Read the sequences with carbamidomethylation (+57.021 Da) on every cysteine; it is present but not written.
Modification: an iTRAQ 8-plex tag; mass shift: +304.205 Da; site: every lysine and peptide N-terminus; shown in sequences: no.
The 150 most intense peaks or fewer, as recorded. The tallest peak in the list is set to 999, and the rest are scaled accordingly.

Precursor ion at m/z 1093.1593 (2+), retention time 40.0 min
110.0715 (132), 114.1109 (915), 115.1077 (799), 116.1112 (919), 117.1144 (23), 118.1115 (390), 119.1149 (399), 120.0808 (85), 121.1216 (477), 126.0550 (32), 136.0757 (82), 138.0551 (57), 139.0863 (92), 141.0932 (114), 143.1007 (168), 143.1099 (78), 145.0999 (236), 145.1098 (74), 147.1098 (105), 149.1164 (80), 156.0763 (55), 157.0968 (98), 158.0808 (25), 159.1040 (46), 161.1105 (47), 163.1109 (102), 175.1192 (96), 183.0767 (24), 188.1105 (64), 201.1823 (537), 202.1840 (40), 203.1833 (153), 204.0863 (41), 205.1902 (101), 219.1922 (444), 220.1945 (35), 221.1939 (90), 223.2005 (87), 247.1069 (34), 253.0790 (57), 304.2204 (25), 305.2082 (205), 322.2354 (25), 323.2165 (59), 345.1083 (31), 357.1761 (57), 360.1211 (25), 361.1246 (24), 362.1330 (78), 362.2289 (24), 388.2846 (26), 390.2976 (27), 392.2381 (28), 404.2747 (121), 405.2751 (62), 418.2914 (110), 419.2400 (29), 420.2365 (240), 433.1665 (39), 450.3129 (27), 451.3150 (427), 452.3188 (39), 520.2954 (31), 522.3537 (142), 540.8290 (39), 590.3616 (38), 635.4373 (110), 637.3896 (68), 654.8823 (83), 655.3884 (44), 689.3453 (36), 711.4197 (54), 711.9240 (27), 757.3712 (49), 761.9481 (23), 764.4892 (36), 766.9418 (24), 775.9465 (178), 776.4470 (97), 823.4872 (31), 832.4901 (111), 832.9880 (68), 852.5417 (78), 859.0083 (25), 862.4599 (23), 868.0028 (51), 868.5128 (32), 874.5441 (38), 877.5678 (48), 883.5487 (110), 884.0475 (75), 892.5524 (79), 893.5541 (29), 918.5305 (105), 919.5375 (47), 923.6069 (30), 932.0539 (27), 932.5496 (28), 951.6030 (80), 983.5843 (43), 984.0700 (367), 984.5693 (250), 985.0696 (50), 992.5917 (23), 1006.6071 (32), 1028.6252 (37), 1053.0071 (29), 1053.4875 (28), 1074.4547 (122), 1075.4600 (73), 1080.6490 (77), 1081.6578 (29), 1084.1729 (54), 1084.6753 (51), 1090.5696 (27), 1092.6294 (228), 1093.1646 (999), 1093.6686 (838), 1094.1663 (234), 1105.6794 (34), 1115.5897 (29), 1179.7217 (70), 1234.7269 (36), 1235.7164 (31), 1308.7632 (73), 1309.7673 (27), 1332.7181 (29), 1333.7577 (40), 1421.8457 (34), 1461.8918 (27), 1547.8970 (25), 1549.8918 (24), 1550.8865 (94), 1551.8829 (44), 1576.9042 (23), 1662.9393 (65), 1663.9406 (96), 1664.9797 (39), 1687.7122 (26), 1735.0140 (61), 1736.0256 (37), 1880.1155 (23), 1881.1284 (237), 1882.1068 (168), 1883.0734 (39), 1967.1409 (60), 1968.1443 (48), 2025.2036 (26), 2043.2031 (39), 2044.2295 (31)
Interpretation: DKVEVELELAK, 0.99
Molecular formula: C77[13C]21H169N22[15N]3O29
Precursor error: -4.3 ppm
From protein: Laminin subunit alpha (C7M84_002668, A0A423TQC0)
Location: 2092-2102
Taxon: Penaeus vannamei
Neutral mass: 2184.304 Da
Residues whose order the peaks leave open: none
Explained peaks: y_1 at 451.3150 | y_2 at 522.3537 | y_3 at 635.4373 | y_4 at 764.4892 | y_5 at 877.5678 | y_6 at 1006.6071 | y_7 at 1105.6794 | y_8 at 1234.7269 | y_10²⁺ at 883.5487 | b_1 at 420.2365 | b_2 at 852.5417 | b_3 at 951.6030 | b_4 at 1080.6490 | b_5 at 1179.7217 | b_5²⁺ at 590.3616 | b_6 at 1308.7632 | b_6²⁺ at 654.8823 | b_7 at 1421.8457 | b_7²⁺ at 711.4197 | b_8 at 1550.8865 | b_8²⁺ at 775.9465 | b_9 at 1663.9406 | b_9²⁺ at 832.4901 | b_10 at 1735.0140 | b_10²⁺ at 868.0028 | y_10-H2O²⁺ at 874.5441 | b_8-H2O²⁺ at 766.9418 | b_9-H2O²⁺ at 823.4872 | b_10-H2O²⁺ at 859.0083 | a_1 at 392.2381 | a_3 at 923.6069 | p-H2O²⁺ at 1084.1729 | p²⁺ at 1093.1646 | reporter ion at 114.1109 | reporter ion at 115.1077 | reporter ion at 116.1112 | reporter ion at 117.1144 | reporter ion at 118.1115 | reporter ion at 119.1149 | reporter ion at 121.1216 | y_1 iso1 at 452.3188 | b_6²⁺ iso1 at 655.3884 | b_7²⁺ iso1 at 711.9240 | b_8²⁺ iso1 at 776.4470 | b_9²⁺ iso1 at 832.9880 | y_10²⁺ iso1 at 884.0475 | b_4 iso1 at 1081.6578 | p-H2O²⁺ iso1 at 1084.6753 | p²⁺ iso1 at 1093.6686 | p²⁺ iso2 at 1094.1663 | b_6 iso1 at 1309.7673 | b_8 iso1 at 1551.8829 | b_10 iso1 at 1736.0256

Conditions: organism=Penaeus vannamei. Sample conditions: material: hepatopancreas; treatment: white spot syndrome virus infection; time: 12 h post infection. Peptides were generated by digestion with trypsin. Source instrument: Q Exactive HF.